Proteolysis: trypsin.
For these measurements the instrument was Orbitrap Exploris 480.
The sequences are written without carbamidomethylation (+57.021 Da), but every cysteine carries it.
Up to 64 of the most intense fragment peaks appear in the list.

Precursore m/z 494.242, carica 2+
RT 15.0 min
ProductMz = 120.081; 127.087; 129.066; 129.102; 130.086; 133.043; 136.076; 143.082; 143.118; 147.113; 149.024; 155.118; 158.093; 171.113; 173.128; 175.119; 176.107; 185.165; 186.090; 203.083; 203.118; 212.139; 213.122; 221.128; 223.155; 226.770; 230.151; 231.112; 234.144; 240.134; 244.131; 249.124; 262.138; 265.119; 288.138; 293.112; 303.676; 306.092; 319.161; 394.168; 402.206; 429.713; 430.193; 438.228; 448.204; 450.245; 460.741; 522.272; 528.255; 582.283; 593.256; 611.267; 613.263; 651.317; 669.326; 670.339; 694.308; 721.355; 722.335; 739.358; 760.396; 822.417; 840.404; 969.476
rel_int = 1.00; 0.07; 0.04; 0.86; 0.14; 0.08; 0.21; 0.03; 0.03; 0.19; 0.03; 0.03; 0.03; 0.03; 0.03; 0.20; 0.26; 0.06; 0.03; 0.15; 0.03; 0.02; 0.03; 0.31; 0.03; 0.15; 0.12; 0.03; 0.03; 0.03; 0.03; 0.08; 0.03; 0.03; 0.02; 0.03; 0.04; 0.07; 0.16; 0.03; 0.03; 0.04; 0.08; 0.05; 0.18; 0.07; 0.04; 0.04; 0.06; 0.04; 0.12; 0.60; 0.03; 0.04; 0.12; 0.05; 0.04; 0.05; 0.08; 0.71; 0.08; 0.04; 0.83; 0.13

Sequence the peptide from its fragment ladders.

Neutral precursor mass: 986.469 Da, from m/z 494.242 at charge 2+.

We read the y series from the C-terminus, starting from water plus a proton (19.018):
y1 147.113: +128.095 = K
y2 262.138: +115.025 = D
y3 319.161: +57.023 = G
y4 448.204: +129.043 = E
y5 611.267: +163.063 = Y
y6 739.358: +128.091 = K
y7 840.404: +101.046 = T
Intact peptide (MH+) less the final y ion: 147.07 = F

Here is the b series, read from the N-terminus and starting from a proton (1.007):
b2 249.124: +248.117 = tentatively F + T, order unknown
b(n) 669.326: +420.202 = a gap, not read here
Taking water and the last b ion from MH+ leaves 300.14 = tentatively H + Y, or N + W, order unknown

The matched peptide reads FTKYEGDK and has a calculated mass of 986.471 Da.

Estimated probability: 99%
Interpreted peaks: y1 (147.113), y2 (262.138), y3 (319.161), y4 (448.204), y5 (611.267), y6 (739.358), y7 (840.404), b2 (249.124), b5 (669.326), y1-H2O (129.102), y1-NH3 (130.086), y2-H2O (244.131), y4-H2O (430.193), y5-H2O (593.256), y6-H2O (721.355), y6-NH3 (722.335), b2-H2O (231.112), b4-H2O (522.272), b5-H2O (651.317), a2 (221.128), int TK-H2O (212.139), int TK (230.151), int YE-CO (265.119), int YE (293.112), immonium F (120.081), immonium Y (136.076)